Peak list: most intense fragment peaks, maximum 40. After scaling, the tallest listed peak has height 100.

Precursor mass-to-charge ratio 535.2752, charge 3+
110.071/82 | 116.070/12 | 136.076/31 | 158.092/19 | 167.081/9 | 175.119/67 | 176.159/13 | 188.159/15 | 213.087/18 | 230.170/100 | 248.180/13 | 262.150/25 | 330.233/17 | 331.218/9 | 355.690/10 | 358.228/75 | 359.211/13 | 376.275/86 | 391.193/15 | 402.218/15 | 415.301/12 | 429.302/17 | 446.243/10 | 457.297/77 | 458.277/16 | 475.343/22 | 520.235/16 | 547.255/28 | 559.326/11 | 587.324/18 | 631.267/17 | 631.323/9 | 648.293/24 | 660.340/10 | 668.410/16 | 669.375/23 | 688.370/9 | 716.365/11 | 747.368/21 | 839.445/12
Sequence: [TMT6plex]-QVPDTSVQETDR [very high, 99%]
Modifications: a TMT 6/10/11-plex tag on the N-terminus
Formula: C63[13C]4H111N18[15N]O26
Monoisotopic mass: 1602.8052 Da
Error: -0.9 ppm
Interpreted peaks:
158.092,y1-NH3
175.119,y1
230.170,whole tag
330.233,a1
358.228,b1
391.193,y3
429.302,a2
457.297,b2
520.235,y4
631.267,y5-NH3
648.293,y5
669.375,b4
747.368,y6
839.445,b6-H2O

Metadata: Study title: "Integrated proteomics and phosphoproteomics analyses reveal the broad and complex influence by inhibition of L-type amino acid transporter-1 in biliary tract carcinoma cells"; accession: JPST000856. Sample source (organism): Homo sapiens. Sample conditions: strain: KKU-213; material: biliary tract cancer cells; extract: whole proteome. The proteins were cleaved with trypsin. Run on Q Exactive.